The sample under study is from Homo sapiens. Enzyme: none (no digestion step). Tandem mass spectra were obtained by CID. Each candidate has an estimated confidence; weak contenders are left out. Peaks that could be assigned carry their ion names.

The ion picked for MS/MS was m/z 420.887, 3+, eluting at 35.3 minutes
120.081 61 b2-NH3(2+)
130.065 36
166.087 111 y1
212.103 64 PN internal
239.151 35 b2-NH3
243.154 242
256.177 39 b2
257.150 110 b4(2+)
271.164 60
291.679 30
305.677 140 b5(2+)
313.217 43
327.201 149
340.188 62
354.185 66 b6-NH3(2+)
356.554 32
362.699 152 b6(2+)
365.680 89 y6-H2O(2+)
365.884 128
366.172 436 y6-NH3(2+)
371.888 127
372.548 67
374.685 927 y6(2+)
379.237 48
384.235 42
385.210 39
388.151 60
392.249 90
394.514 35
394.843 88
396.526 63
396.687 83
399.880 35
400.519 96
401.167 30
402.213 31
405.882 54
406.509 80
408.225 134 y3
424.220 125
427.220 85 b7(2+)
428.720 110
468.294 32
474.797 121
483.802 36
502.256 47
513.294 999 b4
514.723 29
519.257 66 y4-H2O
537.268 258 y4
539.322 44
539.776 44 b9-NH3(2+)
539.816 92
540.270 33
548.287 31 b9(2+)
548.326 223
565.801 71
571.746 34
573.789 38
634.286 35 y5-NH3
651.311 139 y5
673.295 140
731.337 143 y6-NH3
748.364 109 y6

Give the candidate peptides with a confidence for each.
VRWAPNENKF, probability 0.99